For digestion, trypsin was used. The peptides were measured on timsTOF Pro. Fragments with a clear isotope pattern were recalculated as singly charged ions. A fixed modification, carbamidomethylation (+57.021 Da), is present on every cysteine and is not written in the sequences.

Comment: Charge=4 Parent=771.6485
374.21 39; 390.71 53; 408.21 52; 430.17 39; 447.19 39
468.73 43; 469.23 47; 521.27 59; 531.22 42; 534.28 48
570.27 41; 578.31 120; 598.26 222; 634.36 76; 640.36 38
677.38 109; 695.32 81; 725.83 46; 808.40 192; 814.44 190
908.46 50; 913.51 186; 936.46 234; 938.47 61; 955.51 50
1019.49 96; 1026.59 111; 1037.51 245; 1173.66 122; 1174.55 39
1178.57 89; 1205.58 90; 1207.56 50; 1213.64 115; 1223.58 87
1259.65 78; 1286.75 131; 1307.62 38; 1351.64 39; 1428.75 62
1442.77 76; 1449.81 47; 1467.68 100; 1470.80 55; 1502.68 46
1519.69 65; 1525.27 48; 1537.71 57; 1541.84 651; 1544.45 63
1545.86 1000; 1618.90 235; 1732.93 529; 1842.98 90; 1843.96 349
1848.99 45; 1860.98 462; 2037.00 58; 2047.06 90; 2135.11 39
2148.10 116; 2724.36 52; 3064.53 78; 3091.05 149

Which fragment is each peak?
y16 1732.93
y17 1860.98
y17-NH3 1843.96
b9 1037.51
b8 936.46
b5 598.26
b7 808.40
y8 814.44
y9 913.51
y12 1286.75
y11 1173.66
y6 578.31
y19 2148.10
y10 1026.59
y7 677.38
b9-H2O 1019.49
y17-H2O 1842.98
y18 2047.06
b10-H2O 1205.58
b10 1223.58
b6 695.32
int. PYIFI 634.36
b13-H2O 1519.69
int. PYIF 521.27
b13 1537.71
y4 408.21
a8 908.46
y13 1449.81
b8++ 468.73
int. TWQD 531.22
a5 570.27
int. PYI 374.21
int. DAPY 447.19
b11 1351.64
int. WQD 430.17

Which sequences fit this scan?
1. IAM(+15.99)HEPLQTWQDAPYIFIVHVGISSSK: confident, 99%